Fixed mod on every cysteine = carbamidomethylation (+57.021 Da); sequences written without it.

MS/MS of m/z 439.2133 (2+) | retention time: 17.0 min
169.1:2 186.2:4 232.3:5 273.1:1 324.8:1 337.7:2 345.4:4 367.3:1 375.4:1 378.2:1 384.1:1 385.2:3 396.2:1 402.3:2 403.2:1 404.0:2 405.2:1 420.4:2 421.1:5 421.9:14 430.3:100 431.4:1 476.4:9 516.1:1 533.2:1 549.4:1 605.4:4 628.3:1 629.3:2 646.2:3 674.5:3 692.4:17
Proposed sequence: ANSEMLGR, probability 99%
Modified residues: none
Elemental formula: C34H60N12O13S
Calculated monoisotopic mass: 876.4124 Da
Precursor mass error: -0.3 ppm
Bonds covered: 6 of 7
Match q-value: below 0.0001
Precursor neutral mass: 876.412 Da
Order not fixed by the main ion series: G7-R8
Ion assignments: [(232.3, "y2"), (345.4, "y3"), (476.4, "y4"), (605.4, "y5"), (692.4, "y6"), (404.0, "y7++"), (186.2, "b2"), (646.2, "b6"), (674.5, "y6-H2O"), (385.2, "b4-NH3"), (629.3, "b6-NH3"), (430.3, "precursor-H2O++")]

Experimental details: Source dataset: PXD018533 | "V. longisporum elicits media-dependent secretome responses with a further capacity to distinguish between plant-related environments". The sample comes from Verticillium longisporum. Recorded for this sample: strain: Vl43; material: culture supernatant (exoproteome); medium: simulated xylem medium; time: 4 days in test medium after 4 days pre-culture. The protease used was trypsin. Fragmentation: CID; instrument: LTQ Orbitrap Velos. Fragment tolerance: 0.5 m/z.